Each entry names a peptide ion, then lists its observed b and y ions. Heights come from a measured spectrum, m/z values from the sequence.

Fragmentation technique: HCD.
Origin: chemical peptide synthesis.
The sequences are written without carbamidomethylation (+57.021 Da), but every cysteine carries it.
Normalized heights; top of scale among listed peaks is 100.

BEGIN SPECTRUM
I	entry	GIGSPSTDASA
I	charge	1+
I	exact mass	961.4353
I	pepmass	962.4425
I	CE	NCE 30
315.166,9 b4
464.199,6 y5
499.251,6 b6
600.299,5 b7
648.284,100 y7
715.326,8 b8
735.316,8 y8
786.363,9 b9
792.337,10 y9
END SPECTRUM

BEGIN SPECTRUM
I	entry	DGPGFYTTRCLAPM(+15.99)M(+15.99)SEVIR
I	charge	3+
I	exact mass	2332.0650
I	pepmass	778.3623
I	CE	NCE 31
175.119,12 y1
270.108,5 b3
288.203,4 y2
327.130,15 b4
387.271,4 y3
449.212,4 y7++
474.198,18 b5
497.738,84 y8++
498.233,29 b9++
516.314,1 y4
533.257,5 y9++
578.248,4 b10++
603.346,8 y5
634.790,1 b11++
637.262,2 b6
670.309,2 b12++
747.865,2 y12++
750.381,12 y6
798.389,8 y13++
848.913,27 y14++
897.417,7 y7
930.444,100 y15++
994.470,41 y8
995.458,23 b9
1003.978,14 y16++
1032.489,15 y17++
1065.507,7 y9
1081.016,2 y18++
1155.489,2 b10
1268.573,2 b11
1339.610,17 b12
END SPECTRUM

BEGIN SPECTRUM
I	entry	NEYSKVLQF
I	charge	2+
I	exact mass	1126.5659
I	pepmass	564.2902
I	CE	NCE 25
166.086,38 y1
244.093,76 b2
294.145,20 y2
407.156,24 b3
407.229,5 y3
417.721,2 b7++
442.747,2 y7++
481.751,14 b8++
494.188,5 b4
506.297,3 y4
507.269,1 y8++
622.283,3 b5
634.392,9 y5
721.424,40 y6
834.436,22 b7
884.488,100 y7
962.494,16 b8
1013.530,2 y8
END SPECTRUM

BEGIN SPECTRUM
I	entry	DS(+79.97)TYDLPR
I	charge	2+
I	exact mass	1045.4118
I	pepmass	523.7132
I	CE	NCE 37
175.119,23 y1
272.172,53 y2
283.033,2 b2
332.177,4 y5++
385.256,95 y3
500.283,100 y4
663.346,80 y5
764.394,8 y6
END SPECTRUM